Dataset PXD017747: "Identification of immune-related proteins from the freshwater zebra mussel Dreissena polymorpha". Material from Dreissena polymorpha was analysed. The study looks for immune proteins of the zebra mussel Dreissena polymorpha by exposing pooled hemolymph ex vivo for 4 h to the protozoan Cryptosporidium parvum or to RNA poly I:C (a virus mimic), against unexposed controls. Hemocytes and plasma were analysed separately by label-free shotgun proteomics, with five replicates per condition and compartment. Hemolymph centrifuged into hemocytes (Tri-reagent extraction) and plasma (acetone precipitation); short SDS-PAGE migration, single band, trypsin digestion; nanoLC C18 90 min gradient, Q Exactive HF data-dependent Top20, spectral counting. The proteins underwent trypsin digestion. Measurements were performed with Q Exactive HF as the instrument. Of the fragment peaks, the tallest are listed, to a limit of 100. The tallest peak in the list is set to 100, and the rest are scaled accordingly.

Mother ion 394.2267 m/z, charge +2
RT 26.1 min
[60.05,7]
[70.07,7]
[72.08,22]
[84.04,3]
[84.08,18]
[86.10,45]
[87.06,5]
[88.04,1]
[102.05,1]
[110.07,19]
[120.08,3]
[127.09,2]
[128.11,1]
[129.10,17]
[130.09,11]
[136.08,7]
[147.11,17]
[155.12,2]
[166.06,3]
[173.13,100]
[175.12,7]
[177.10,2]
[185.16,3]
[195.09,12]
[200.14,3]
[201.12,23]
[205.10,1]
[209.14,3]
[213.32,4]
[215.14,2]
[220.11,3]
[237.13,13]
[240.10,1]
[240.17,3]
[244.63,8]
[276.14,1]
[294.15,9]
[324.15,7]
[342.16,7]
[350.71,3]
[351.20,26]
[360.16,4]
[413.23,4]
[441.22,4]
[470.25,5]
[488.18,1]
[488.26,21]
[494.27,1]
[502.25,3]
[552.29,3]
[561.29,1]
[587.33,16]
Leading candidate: SLVHGFK - 99%
Molecular formula: C37H58N10O9
Calculated monoisotopic mass: 786.4388 Da
Mass error: +0.0 ppm
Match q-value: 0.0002
Protein: Phosphate carrier protein, mitochondrial (DPMN_000466, A0A9D4MIA6)
Order taken from the database: none
Ion assignments: a2 173.13; imm. L/I 86.10; y3 351.20; b2 201.12; imm. V 72.08; y4 488.26; imm. H 110.07; imm. K-NH3 84.08; y1 147.11; y1-H2O 129.10; y5 587.33; internal VH 237.13; internal HG 195.09; y1-NH3 130.09; y4 2+ 244.63; internal HGF 342.16; a1 60.05; y4-H2O 470.25; internal VHGF 441.22; imm. F 120.08; internal VH-CO 209.14; y6 2+ 350.71; internal GF-CO 177.10; b5 494.27; internal GF 205.10